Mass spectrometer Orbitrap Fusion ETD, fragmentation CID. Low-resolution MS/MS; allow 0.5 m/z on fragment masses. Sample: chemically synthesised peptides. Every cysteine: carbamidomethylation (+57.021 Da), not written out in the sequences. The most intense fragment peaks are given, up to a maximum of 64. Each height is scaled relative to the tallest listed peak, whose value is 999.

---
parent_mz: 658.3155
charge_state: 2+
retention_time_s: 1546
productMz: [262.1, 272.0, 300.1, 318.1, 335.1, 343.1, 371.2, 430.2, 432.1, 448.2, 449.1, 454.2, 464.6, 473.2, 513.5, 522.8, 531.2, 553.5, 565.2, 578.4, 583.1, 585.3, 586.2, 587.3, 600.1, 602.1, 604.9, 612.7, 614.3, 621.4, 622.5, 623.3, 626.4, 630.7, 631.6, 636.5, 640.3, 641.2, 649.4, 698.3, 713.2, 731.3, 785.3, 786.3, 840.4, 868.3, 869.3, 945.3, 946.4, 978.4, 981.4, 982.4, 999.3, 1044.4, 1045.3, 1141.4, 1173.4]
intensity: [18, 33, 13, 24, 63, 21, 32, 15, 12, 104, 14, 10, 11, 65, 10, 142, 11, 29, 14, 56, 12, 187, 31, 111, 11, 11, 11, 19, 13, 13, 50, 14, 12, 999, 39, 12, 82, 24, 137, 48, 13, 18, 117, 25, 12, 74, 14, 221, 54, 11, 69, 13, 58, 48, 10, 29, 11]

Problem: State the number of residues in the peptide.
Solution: 11 amino acid residues.

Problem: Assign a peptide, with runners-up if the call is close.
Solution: AAEVCSLHLCR
Assignment confidence: confident, 99%
Runners-up: nothing close

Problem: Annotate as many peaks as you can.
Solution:
b3: 272.0
y2-NH3: 318.1
y2: 335.1
a4: 343.1
b4: 371.2
y3: 448.2
y3 isotope: 449.1
y7^2+: 473.2
y8^2+: 522.8
b5: 531.2
y9-H2O^2+: 578.4
y4: 585.3
y4 isotope: 586.2
y9^2+: 587.3
precursor-H2O^2+: 649.4
y5: 698.3
y6: 785.3
y6 isotope: 786.3
b8: 868.3
b8 isotope: 869.3
y7: 945.3
y7 isotope: 946.4
b9: 981.4
b9 isotope: 982.4
y8: 1044.4
y8 isotope: 1045.3
b10: 1141.4

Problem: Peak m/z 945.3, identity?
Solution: At m/z 945.3: y7, corresponding to the last 7 residues (CSLHLCR), charge 1+.

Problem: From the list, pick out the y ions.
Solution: y2, y3, y4, y5, y6, y7, y8 and y9.